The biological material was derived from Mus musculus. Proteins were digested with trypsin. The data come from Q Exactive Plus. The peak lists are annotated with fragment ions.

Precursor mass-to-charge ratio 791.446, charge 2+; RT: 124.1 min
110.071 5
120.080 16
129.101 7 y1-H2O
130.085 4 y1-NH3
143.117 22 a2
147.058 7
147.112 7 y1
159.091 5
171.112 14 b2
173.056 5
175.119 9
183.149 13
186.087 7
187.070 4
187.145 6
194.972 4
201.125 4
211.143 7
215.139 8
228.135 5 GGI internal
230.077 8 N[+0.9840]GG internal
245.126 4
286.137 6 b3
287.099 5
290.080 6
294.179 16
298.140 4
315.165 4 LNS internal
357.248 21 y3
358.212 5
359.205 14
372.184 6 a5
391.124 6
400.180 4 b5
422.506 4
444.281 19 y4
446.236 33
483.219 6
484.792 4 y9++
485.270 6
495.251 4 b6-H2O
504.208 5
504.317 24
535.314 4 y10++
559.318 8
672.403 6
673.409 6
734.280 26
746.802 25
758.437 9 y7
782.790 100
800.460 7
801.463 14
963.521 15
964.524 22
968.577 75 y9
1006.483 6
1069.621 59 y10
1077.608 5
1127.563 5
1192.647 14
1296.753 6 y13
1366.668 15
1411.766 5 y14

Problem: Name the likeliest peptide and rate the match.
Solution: GLN[+0.9840]GGITPLNSISPLK, very high

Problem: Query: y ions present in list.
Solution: y1, y3, y4, y7, y9, y10, y13 and y14.